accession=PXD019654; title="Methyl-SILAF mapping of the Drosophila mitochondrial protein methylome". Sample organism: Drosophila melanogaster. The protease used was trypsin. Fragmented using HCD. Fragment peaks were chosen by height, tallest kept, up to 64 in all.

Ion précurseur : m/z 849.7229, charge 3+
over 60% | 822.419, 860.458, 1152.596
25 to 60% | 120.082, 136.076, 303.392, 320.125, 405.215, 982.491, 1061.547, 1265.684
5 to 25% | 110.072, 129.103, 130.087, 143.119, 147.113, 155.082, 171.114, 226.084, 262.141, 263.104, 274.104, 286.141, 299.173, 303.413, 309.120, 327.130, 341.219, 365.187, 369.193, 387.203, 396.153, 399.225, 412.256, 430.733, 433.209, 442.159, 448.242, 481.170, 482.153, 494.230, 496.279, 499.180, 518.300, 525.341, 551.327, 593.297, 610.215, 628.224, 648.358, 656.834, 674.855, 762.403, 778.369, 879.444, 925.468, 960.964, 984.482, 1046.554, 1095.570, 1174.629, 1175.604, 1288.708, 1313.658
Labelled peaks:
147.11: y1
365.19: y3
494.23: y4
593.30: y5
860.46: y8
430.73: y8++
1046.55: y10
1175.60: y11
656.83: y12++
226.08: b2
327.13: b3
442.16: b4
499.18: b5
628.22: b6
129.10: y1-H2O
130.09: y1-NH3
309.12: b3-H2O
481.17: b5-H2O
482.15: b5-NH3
610.22: b6-H2O
274.10: internal TDG
396.15: internal EHE
399.23: internal GIVE
496.28: internal PGIVE
110.07: Imm-H
136.08: Imm-Y
Sequence: [-17.0265]-QNTDGEYAMLEHESVPGIVESMK
Confidence in the match: 0.99
Modifications: cyclisation to pyroglutamate on the N-terminus
Chemical formula: C108H167N27O40S2
Cleavages seen: 13 of 22
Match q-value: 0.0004
Source protein: Isocitrate dehydrogenase (NAD(+)) 3 non-catalytic subunit gamma, isoform A (Idh3g, Q8MT18)
Taxon: Drosophila melanogaster
Measured neutral mass: 2546.147 Da